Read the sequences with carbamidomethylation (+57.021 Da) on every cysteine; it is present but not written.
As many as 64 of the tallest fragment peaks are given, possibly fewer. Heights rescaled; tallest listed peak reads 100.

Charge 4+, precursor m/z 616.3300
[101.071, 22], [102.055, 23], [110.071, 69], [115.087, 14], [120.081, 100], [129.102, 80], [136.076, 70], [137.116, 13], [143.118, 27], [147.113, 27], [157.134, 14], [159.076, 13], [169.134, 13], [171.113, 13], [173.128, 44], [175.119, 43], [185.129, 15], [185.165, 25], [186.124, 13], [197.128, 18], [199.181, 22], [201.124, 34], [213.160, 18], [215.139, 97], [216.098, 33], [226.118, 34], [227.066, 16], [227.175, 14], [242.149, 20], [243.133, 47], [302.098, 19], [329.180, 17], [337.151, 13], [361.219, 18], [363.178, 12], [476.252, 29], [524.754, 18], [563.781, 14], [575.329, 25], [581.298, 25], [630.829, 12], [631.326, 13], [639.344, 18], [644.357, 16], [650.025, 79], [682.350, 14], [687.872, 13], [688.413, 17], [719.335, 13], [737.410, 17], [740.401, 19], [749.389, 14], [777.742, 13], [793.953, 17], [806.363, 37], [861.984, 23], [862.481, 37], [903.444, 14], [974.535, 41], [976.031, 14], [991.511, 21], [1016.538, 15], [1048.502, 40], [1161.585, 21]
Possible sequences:
1. IEDGVPQHLVLVLGGKSQDDVSR picked at isotope +1, 0.90
Bonds covered: 10 of 22
Protein's organism: Homo sapiens
Order not shown by the fragments: I1-E2, D3-V5, P6-Q7, H8-L11, G14-K16, Q18-D20, V21-S22
Fragment ions: immonium Q 101.071 | immonium E 102.055 | immonium H 110.071 | y1 175.119 | a2 215.139 | b2 243.133 | int(EDG) 302.098 | y3 361.219 | int(PQH) 363.178 | y10++ 524.754 | int(PQHLV) 575.329 | y11++ 581.298 | y12++ 630.829 | y12++ isotope 631.326 | y18+++ 650.025 | int(PQHLVL) 688.413 | y6 719.335 | y21+++ 740.401 | y7 806.363 | y16++ 861.984 | y16++ isotope 862.481 | y18++ 974.535 | y10 1048.502 | y11 1161.585

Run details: The specimen is from Homo sapiens. Recorded for this sample: material: formalin-fixed paraffin-embedded tumor tissue; clinical group: diffuse large B-cell lymphoma; mixed: patient tumor and super-SILAC cell line standard; extract: tryptic peptides, strong anion exchange fractionation. The enzyme used for digestion was trypsin. Fragmentation was done with HCD.